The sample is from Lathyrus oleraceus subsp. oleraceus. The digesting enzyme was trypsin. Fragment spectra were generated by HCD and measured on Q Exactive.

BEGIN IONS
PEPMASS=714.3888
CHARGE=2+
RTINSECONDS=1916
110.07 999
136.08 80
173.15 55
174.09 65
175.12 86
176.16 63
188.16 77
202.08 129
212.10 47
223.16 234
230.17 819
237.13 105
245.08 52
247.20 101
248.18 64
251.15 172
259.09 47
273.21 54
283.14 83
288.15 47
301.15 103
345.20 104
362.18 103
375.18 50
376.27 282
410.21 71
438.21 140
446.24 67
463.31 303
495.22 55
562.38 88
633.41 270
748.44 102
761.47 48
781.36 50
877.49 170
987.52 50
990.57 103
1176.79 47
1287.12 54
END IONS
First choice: NSVHLEDAVSK(tmt)
Estimated confidence: confident, 99%
Mods: a TMT 6/10/11-plex tag on K11 | Formula: C58[13C]4H103N16[15N]O21 | Explained intensity: 77% | Bond coverage: 9 of 10 | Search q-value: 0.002 | Order not fixed by the main ion series: N1-S2
Marked peaks: 110.07 [imm(H)], 174.09 [a2], 202.08 [b2], 223.16 [internal-HL-CO], 230.17 [cleaved tag], 237.13 [internal-VH], 245.08 [internal-ED], 251.15 [internal-HL], 283.14 [b3-H2O], 301.15 [b3], 376.27 [y1], 410.21 [a4], 438.21 [b4], 463.31 [y2], 495.22 [internal-HLED], 562.38 [y3], 633.41 [y4], 748.44 [y5], 877.49 [y6], 990.57 [y7]